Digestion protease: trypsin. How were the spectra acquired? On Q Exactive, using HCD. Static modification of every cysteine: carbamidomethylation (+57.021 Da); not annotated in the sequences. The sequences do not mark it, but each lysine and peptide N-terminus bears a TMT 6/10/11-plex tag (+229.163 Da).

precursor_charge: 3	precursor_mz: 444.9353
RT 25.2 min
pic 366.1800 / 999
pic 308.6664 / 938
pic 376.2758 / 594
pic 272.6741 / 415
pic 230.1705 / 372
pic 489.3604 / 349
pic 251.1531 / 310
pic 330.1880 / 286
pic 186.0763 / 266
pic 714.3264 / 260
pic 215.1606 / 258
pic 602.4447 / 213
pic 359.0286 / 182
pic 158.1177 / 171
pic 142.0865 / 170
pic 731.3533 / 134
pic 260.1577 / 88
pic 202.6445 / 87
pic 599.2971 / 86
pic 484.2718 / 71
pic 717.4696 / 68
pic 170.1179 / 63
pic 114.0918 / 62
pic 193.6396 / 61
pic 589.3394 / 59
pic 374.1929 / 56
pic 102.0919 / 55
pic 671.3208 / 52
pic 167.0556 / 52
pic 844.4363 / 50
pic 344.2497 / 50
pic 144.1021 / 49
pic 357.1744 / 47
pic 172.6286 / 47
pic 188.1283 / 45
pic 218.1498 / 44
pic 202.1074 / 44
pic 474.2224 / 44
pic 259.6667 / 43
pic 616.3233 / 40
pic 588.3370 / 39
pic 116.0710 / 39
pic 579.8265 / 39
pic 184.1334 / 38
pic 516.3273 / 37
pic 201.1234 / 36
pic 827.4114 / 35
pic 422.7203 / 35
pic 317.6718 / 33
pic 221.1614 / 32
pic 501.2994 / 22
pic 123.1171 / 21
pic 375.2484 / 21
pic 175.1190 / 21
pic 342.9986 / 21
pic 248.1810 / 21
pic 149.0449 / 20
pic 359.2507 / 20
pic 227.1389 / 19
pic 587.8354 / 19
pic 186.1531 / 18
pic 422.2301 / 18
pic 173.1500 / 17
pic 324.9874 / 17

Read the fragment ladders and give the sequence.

Precursor m/z = 444.9353, charge = 3+, neutral mass = 1331.784 Da.

y series | from C-terminus | start H2O + H+ (19.018):
y1 376.2758: +357.2580 = K(+229.16)
y2 489.3604: +113.0846 = L/I
y3 602.4447: +113.0843 = L/I
y4 717.4696: +115.0249 = D
Remainder from the last y ion to MH+: 615.32 = a stretch of undetermined residues

The b ladder begins at 1.007 (a proton) and is read from the N-terminus:
b2 501.2994: +500.2921 = tentatively D + R, after taking off the terminal +229.16, order unknown
b3 616.3233: +115.0239 = D
b4 731.3533: +115.0300 = D
b5 844.4363: +113.0830 = L/I
Subtracting water and the last b ion from MH+: 470.34 = tentatively K(+229.16) + L/I, order unknown

These steps get as far as <500.2921>DDLLK, leaving the gaps open. Read L as L or I.

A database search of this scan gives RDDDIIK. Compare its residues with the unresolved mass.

[TMT6plex]-RD accounts for the 500.2921 gap (calc. 500.291).
Calculated mass 1331.781 Da; observed 1331.784 Da.

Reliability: 0.99
Interpreted peaks: b1 2+ at 193.6396 | tag ion at 230.1705 | b2 2+ at 251.1531 | b3 2+ at 308.6664 | b4-H2O 2+ at 357.1744 | y1-NH3 at 359.2507 | b4 2+ at 366.1800 | y1 at 376.2758 | b5 2+ at 422.7203 | b2-NH3 at 484.2718 | y2 at 489.3604 | b2 at 501.2994 | b3-NH3 at 599.2971 | y3 at 602.4447 | b3 at 616.3233 | b4-NH3 at 714.3264 | y4 at 717.4696 | b4 at 731.3533 | b5-NH3 at 827.4114 | b5 at 844.4363